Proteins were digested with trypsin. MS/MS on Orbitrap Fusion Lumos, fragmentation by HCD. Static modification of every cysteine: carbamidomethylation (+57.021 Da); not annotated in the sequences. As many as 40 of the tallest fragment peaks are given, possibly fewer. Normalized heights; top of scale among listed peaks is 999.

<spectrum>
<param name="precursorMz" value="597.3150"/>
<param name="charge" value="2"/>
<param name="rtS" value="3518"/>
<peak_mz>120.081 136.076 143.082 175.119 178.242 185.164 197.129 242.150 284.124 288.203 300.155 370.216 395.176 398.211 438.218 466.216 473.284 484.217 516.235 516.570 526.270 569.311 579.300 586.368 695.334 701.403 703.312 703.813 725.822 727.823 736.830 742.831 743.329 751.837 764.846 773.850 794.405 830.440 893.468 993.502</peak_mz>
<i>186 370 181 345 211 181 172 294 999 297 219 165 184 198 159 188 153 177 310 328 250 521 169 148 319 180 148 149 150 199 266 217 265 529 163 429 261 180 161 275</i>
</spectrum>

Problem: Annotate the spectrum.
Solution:
175.12  y_1
473.28  y_5
586.37  y_6
830.44  y_8
993.50  y_9
136.08  immonium Y

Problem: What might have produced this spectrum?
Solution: {"VTYEDIGGLAR": "almost certain, 99%"}

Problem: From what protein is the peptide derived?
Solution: AAA family ATPase, CDC48 subfamily (Moth_1594, Q2RI39), residues 179 to 189; it is shared, with other genes numbering 2.

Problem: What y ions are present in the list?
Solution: y1, y5, y6, y8 and y9.

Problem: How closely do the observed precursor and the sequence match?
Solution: The computed m/z is 597.3117; the error is therefore +5.6 ppm.

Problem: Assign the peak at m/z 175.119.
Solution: mz=175.119; ion=y_1; description=the last residue (R), charge 1+